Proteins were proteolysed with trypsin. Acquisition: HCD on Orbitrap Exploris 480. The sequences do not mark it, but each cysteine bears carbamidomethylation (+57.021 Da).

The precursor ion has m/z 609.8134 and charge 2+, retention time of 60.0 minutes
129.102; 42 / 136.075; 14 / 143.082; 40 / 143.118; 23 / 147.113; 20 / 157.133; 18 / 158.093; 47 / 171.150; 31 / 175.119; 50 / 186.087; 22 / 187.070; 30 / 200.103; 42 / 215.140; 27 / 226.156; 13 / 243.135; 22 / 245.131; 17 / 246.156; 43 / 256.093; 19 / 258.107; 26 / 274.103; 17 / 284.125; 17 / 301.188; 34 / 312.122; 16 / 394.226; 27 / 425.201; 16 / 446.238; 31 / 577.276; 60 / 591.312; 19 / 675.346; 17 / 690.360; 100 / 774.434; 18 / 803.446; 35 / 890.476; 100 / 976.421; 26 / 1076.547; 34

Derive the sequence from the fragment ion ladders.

Precursor neutral mass is 1217.612 Da (m/z 609.8134, charge state 2+).

y series | from C-terminus | start H2O + H+ (19.018):
y1 175.119: +156.101 = R
y2 246.156: +71.037 = A
y4 446.238: +200.082 = a gap that could be A + E
y5 577.276: +131.038 = M
y6 690.360: +113.084 = L/I
y7 803.446: +113.086 = L/I
y8 890.476: +87.030 = S
y? 1076.547: +186.071 = a gap that could be W, or A + D, or E + G
Taking the last y ion from MH+ leaves 142.07 = a mass that would fit A + A

From the N-terminus, the b series, with one proton (1.007) as its origin:
b2 143.082: +142.075 = a mass that would fit A + A
b3 200.103: +57.021 = G

Given the precursor mass, the b ion at 200.103 and the y ion at 890.476 break bonds that are 129.05 apart: E

The steps fix (142.075 Da)GESLLM(200.082 Da)AR, where a mass stands for residues that they leave open. L = Leu or Ile.

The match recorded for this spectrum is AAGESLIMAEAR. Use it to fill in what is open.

Gap 142.075 -> AA (142.074)
Gap 200.082 -> AE (200.080)
Calculated mass 1217.607 Da; observed 1217.612 Da.

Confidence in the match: 0.99
Peak labels: 143.082 -> b2; 158.093 -> y1-NH3; 175.119 -> y1; 187.070 -> internal-GE; 200.103 -> b3; 245.131 -> internal-IM; 246.156 -> y2; 256.093 -> internal-GES-H2O; 258.107 -> internal-AGE; 274.103 -> internal-GES; 446.238 -> y4; 577.276 -> y5; 690.360 -> y6; 803.446 -> y7; 890.476 -> y8; 1076.547 -> y10